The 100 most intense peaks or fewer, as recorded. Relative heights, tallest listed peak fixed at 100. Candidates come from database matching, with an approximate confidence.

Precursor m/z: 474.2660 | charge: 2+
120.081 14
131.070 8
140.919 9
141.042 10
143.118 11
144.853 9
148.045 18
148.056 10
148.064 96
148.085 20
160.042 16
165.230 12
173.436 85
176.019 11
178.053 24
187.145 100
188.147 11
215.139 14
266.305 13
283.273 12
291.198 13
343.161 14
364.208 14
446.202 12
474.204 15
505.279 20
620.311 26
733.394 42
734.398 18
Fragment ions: 187.145: a2; 188.147: a2 isotope; 215.139: b2; 343.161: internal DLN; 474.204: internal DLNM; 505.279: y4; 620.311: y5; 733.394: y6; 734.398: y6 isotope
Candidate: TLLDLNMK (prob. 90%)
Modifications: none
Calculated mass: 946.5158 Da
Error: +1.8 ppm
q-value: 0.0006
Protein's organism: Mus musculus
Measured neutral mass: 946.517 Da
Stretches of unproven order: T1-L2, L5-K8

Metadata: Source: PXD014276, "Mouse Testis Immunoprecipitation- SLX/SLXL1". The sample material stems from Mus musculus. Recorded for this sample: material: testis lysate; treatment: SLX/SLXL1 antibody immunoprecipitation. Proteolysis: trypsin. The experiment used HCD for fragmentation.